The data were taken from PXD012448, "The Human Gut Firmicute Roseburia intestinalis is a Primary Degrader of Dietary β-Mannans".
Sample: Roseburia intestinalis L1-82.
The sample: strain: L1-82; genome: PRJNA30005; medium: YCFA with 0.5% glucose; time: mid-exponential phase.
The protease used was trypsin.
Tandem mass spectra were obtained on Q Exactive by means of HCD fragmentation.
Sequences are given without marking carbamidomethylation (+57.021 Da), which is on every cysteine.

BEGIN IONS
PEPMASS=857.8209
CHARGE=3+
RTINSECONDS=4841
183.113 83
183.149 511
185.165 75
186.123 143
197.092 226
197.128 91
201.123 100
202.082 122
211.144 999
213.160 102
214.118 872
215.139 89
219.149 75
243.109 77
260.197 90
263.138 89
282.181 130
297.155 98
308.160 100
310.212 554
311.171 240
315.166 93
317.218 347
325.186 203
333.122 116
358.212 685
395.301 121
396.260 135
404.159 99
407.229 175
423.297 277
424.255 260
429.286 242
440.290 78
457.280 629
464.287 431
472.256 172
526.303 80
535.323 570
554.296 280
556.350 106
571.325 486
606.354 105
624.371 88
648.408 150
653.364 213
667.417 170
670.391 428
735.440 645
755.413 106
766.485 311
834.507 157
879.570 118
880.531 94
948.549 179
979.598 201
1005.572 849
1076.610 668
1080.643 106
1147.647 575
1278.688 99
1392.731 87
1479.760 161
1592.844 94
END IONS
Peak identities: 260.197 y2+ +LK | 317.218 y3+ +G | 464.287 y4+ +F | 535.323 y5+ +A | 648.408 y6+ +I | 735.440 y7+ +S | 834.507 y8+ +V | 948.549 y9+ +N | 1005.572 y10+ +G | 1076.610 y11+ +A | 1147.647 y12+ +A | 1278.688 y13+ +M | 1392.731 y14+ +N | 1479.760 y15+ +S | 1592.844 y16+ +I | 214.118 b2+ +VN | 311.171 b3+ +P | 424.255 b4+ +L | 571.325 b5+ +F | 670.391 b6+ +V | 880.531 b8+ +PL | 979.598 b9+ +V | 197.092 b2-NH3+ | 407.229 b4-NH3+ | 554.296 b5-NH3+ | 653.364 b6-NH3+ | 186.123 a2+ | 396.260 a4+ | 183.113 internal-IS-H2O | 183.149 internal-PL-CO | 185.165 internal-LV-CO | 197.128 internal-VP | 201.123 internal-IS | 202.082 internal-SN | 211.144 internal-PL | 213.160 internal-LV | 243.109 internal-AGN | 297.155 internal-ISN-H2O | 310.212 internal-VPL | 315.166 internal-ISN | 325.186 internal-NPL | 333.122 internal-SNM | 358.212 internal-PLF | 404.159 internal-SNMA | 423.297 internal-PLVI | 457.280 internal-PLFV | 472.256 internal-NPLF | 624.371 internal-PLVISN | 667.417 internal-PLFVPL
Assignment: VNPLFVPLVISNMAAGNVSIAFGLK, 99%
Monoisotopic mass: 2570.4295 Da
Matched intensity: 88%
Cleavages seen: 21 of 24
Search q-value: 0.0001
Neutral mass: 2570.441 Da